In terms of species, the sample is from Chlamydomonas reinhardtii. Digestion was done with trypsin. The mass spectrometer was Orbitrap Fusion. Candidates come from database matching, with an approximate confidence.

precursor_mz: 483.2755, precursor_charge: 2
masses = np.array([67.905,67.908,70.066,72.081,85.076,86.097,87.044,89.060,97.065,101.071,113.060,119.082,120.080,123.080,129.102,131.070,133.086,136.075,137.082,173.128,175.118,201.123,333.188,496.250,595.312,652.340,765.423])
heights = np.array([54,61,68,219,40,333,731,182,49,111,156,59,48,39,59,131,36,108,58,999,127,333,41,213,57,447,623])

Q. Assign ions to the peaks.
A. 175.118 y(1) +R, 333.188 y(3) +TG, 496.250 y(4) +Y, 595.312 y(5) +V, 652.340 y(6) +G, 765.423 y(7) +L, 201.123 b(2) +TV, 173.128 a(2), 72.081 imm. V, 86.097 imm. L/I, 136.075 imm. Y

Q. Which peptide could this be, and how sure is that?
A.
  TVLGVYTGR	99%

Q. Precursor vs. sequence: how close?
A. The theoretical value, m/z 483.2744, yields a relative error of +2.3 ppm.

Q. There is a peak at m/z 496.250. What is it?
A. What appears at m/z 496.250 is y(4), namely the last 4 residues (YTGR), charge 1+.